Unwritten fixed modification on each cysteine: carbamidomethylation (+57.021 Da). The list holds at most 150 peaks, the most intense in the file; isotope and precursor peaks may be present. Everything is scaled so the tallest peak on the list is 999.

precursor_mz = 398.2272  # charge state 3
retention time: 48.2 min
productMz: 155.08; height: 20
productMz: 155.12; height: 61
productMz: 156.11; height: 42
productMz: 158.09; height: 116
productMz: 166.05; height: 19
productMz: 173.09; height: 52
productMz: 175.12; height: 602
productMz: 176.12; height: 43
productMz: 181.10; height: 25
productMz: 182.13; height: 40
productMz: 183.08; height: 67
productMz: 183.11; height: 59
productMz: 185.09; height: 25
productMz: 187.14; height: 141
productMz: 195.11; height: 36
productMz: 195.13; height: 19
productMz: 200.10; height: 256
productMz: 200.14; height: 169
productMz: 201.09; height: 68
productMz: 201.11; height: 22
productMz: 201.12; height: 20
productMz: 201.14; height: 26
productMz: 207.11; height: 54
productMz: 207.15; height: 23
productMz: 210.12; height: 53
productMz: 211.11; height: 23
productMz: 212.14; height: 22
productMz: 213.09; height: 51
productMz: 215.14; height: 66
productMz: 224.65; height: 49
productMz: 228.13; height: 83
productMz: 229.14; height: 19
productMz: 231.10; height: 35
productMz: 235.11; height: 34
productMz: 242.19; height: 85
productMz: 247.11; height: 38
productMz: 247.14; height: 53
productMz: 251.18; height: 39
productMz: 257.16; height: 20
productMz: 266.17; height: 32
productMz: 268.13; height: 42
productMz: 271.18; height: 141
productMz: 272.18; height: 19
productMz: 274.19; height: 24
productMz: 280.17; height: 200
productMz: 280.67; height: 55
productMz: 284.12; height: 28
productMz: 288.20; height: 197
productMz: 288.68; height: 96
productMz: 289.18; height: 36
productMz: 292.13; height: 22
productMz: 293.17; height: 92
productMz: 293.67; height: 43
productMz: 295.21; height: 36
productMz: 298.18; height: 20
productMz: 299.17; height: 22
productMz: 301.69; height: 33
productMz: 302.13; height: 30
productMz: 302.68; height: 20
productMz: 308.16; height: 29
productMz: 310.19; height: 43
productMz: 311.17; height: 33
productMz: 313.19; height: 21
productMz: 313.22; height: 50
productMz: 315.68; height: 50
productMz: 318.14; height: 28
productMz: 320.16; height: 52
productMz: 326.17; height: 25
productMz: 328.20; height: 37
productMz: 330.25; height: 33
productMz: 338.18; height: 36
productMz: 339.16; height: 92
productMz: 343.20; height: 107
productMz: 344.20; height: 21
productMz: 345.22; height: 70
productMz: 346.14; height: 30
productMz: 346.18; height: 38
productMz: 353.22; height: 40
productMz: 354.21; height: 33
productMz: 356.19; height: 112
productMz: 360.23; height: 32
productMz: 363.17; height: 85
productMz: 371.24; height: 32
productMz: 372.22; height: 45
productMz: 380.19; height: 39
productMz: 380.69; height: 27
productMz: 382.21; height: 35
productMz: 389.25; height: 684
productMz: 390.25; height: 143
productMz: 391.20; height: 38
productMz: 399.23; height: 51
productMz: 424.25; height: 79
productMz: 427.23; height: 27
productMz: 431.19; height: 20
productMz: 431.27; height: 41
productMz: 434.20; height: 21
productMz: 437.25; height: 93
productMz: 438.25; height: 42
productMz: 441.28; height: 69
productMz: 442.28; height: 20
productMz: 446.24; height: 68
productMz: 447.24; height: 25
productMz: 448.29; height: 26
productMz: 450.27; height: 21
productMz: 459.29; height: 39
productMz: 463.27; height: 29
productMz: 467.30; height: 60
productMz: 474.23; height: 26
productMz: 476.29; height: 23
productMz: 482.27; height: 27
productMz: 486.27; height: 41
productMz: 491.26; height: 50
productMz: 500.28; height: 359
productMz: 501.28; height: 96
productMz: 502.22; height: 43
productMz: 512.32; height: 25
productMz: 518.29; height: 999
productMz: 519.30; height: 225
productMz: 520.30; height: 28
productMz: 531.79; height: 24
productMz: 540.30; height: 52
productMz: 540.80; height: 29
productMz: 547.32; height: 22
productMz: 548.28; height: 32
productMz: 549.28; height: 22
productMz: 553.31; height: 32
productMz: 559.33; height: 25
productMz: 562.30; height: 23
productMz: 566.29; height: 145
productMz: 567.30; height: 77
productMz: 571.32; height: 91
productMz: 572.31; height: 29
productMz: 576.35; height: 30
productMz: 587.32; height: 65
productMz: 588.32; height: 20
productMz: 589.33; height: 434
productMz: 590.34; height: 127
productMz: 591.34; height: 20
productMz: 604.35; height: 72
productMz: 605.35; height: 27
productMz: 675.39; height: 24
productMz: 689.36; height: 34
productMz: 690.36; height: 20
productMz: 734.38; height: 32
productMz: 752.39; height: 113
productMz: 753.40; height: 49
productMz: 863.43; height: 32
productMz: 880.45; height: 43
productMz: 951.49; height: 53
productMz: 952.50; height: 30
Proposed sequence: LKAQYAETIR
Certainty: very high
Modified residues: none; Elemental formula: C53H89N15O16; Calculated mass: 1191.6612 Da; Intensity explained: 62%; Cleavages seen: 9 of 9; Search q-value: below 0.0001; From protein: Large ribosomal subunit protein uL5 (rplE, Q5LW46); Protein positions: 11-20; Protein's organism: Ruegeria pomeroyi; Neutral mass: 1191.660 Da
Fragment matches: 158.09 is y1-NH3, 173.09 is internal AE-CO, 175.12 is y1, 176.12 is y1 iso1, 183.08 is internal AE-H2O, 187.14 is internal TI-CO, 195.13 is y3^2, 200.10 is internal AQ, 200.14 is internal KA, 201.09 is internal AE, 201.11 is internal AQ iso1, 207.11 is internal YA-CO, 212.14 is b4-H2O^2, 213.09 is internal ET-H2O, 215.14 is internal TI, 231.10 is internal ET, 235.11 is internal YA, 242.19 is b2, 271.18 is y2-NH3, 272.18 is y2-NH3 iso1, 284.12 is internal AET-H2O, 288.20 is y2, 292.13 is internal QY, 295.21 is b3-H2O, 302.13 is internal AET, 302.68 is b5^2, 313.22 is b3, 328.20 is internal KAQ, 363.17 is internal AQY, 371.24 is y3-H2O, 372.22 is y3-NH3, 389.25 is y3, 390.25 is y3 iso1, 424.25 is b4-NH3, 434.20 is internal AQYA, 441.28 is b4, 442.28 is b4 iso1, 491.26 is internal KAQY, 500.28 is y4-H2O, 501.28 is y4-H2O iso1, 518.29 is y4, 531.79 is y9-NH3^2, 540.30 is y9^2, 540.80 is y9^2 iso1, 571.32 is y5-H2O, 576.35 is a5, 587.32 is b5-NH3, 588.32 is b5-NH3 iso1, 589.33 is y5, 590.34 is y5 iso1, 591.34 is y5 iso2, 604.35 is b5, 605.35 is b5 iso1, 675.39 is b6, 734.38 is y6-H2O, 752.39 is y6, 753.40 is y6 iso1, 863.43 is y7-NH3, 880.45 is y7, 951.49 is y8, 952.50 is y8 iso1

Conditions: Species in the dataset: Alteromonas macleodii and Ruegeria pomeroyi DSS-3. The proteins were cleaved with trypsin. Tandem mass spectra were obtained on Orbitrap Fusion.